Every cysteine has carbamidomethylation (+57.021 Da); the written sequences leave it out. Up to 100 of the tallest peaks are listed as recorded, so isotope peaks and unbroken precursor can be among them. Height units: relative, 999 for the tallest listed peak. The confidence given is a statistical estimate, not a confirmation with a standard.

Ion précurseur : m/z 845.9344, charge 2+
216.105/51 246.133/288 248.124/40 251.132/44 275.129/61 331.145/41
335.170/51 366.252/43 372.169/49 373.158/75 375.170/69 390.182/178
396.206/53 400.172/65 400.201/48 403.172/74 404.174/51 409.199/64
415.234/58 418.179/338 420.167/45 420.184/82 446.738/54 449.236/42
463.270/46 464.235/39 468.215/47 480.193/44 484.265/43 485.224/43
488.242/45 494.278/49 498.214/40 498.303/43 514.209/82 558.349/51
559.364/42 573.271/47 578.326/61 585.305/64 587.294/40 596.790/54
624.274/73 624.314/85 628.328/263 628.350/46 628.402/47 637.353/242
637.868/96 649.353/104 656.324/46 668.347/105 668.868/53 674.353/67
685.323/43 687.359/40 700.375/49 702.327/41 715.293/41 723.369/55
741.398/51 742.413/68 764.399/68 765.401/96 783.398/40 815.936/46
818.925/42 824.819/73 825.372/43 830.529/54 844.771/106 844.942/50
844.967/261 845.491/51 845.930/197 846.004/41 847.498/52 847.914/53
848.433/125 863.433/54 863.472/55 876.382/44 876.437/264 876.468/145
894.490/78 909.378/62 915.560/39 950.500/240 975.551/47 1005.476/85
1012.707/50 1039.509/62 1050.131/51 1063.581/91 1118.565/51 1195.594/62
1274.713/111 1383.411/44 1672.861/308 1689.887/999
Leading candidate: CIGSPILSVDSLSSQK
Estimated confidence: 90%
Other possibilities: -
Modifications: only the fixed ones | Calculated monoisotopic mass: 1689.8607 Da | Mass error: -3.8 ppm | Intensity explained: 21% | Bonds covered: 7 of 15 | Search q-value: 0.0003 | Measured neutral mass: 1689.854 Da
Peak labels:
y4 449.236
y6 649.353
y8 863.433
y9 950.500
y10 1063.581
y12++ 637.353
b3 331.145
b4 418.179
b7 741.398
y12-H2O++ 628.350
y14-H2O++ 700.375
b4-H2O 400.172
a2 246.133
a4 390.182

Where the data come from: Material from Arabidopsis thaliana was analysed. Sample details: material: seedlings; time: 10 days; extract: anti-GFP immunoprecipitation. The protein sample was treated with trypsin for digestion. Note that the data were acquired on timsTOF Pro with CID fragmentation.